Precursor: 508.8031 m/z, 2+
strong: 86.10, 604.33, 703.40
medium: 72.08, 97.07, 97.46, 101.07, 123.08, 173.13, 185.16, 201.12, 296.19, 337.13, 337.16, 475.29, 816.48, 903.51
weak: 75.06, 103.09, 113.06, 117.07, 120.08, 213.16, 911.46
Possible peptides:
1. LSLVETNLK | 0.99
Elemental formula: C45H81N11O15 | Calculated mass: 1015.5914 Da | Mass error: +0.3 ppm | Explained intensity: 80% | Bond coverage: 5 of 8 | Residues whose order the peaks leave open: T6-K9
Ion assignments:
72.08: Imm-V
86.10: Imm-L/I
173.13: a2+
185.16: internal-LV-CO
201.12: b2+
213.16: internal-LV
296.19: b3-H2O+
475.29: y4+
604.33: y5+
703.40: y6+
816.48: y7+
903.51: y8+

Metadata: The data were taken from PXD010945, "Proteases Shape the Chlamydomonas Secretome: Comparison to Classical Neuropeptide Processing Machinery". The biological source of the sample is Chlamydomonas reinhardtii. Soluble secretome of mating Chlamydomonas reinhardtii gametes (plus and minus mixed) was analysed to find proteases and cleaved extracellular matrix proteins such as pherophorins. Proteins were fractionated by SDS-PAGE gel slices and identified by LC-MS/MS. Runs are replicate secretome preparations without a comparison between conditions. Experimental condition: material: soluble secretome of mating gametes; extract: SDS-PAGE gel slice, tryptic digest. Proteins were digested with trypsin. The instrument used was Orbitrap Fusion.